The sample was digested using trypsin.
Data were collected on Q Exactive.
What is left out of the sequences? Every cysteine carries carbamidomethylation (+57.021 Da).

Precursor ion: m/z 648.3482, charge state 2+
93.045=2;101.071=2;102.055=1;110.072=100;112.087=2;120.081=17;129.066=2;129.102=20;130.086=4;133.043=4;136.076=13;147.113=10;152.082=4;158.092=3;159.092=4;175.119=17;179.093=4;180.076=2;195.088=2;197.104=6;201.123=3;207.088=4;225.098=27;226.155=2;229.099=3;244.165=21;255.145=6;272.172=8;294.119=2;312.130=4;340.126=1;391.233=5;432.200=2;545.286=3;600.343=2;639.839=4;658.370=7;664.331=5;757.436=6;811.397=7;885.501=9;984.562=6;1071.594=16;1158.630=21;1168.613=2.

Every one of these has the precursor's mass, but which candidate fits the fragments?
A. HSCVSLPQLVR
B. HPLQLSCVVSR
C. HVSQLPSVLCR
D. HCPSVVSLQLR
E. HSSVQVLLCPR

Choice E (HSSVQVLLCPR).

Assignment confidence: almost certain
Labelled peaks: 175.119: y1+; 272.172: y2+; 432.200: y3+; 545.286: y4+; 658.370: y5+; 757.436: y6+; 885.501: y7+; 984.562: y8+; 1071.594: y9+; 1158.630: y10+; 225.098: b2+; 312.130: b3+; 158.092: y1-NH3+; 255.145: y2-NH3+; 207.088: b2-H2O+; 294.119: b3-H2O+; 197.104: a2+; 639.839: parent-NH3++; 101.071: Q immonium; 110.072: H immonium; 112.087: R-NH3 immonium; 133.043: C(cam) immonium